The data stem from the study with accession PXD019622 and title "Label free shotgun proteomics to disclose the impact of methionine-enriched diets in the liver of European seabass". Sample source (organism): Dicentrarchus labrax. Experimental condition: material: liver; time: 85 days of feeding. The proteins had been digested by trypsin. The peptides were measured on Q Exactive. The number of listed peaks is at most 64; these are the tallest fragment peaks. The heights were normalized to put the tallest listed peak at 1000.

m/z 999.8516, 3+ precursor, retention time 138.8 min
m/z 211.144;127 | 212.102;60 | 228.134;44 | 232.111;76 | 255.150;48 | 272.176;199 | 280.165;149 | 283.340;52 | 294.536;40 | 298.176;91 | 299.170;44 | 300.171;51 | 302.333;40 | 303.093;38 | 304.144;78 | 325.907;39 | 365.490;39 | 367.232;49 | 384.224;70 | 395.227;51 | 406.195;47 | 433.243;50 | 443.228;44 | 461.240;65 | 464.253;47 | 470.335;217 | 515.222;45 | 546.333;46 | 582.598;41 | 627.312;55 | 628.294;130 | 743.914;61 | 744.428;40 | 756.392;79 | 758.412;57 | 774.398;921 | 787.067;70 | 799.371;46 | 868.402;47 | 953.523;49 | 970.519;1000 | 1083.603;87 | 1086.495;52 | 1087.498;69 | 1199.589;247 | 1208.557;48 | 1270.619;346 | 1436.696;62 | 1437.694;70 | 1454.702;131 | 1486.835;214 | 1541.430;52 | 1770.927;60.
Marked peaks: 774.398 [y8] | 970.519 [y10 +PV] | 1083.603 [y11 +I] | 300.171 [b2 +WI] | 868.402 [b8] | 1086.495 [b10 +FA] | 1199.589 [b11 +I] | 1270.619 [b12 +A] | 1454.702 [b14 +PS] | 756.392 [y8-H2O] | 1436.696 [b14-H2O] | 272.176 [a2] | 211.144 [internal PL] | 280.165 [internal SPL-H2O] | 298.176 [internal SPL] | 395.227 [internal PSPL] | 461.240 [internal PLSY] | 1087.498 [b10 iso1] | 1437.694 [b14-H2O iso1]
ID: WITSGEGHFAIAPSPLSYIPVPGSGLTDK (90%)
Chemical formula: C139H209N33O41
Precursor mass error: +1.5 ppm
Matched intensity: 64%
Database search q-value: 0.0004
Protein match: UDP-glucuronosyltransferase (ugt5d1, A0A8C4DWD0)
Position in protein: 178-206
Species: Dicentrarchus labrax
Precursor neutral mass: 2996.533 Da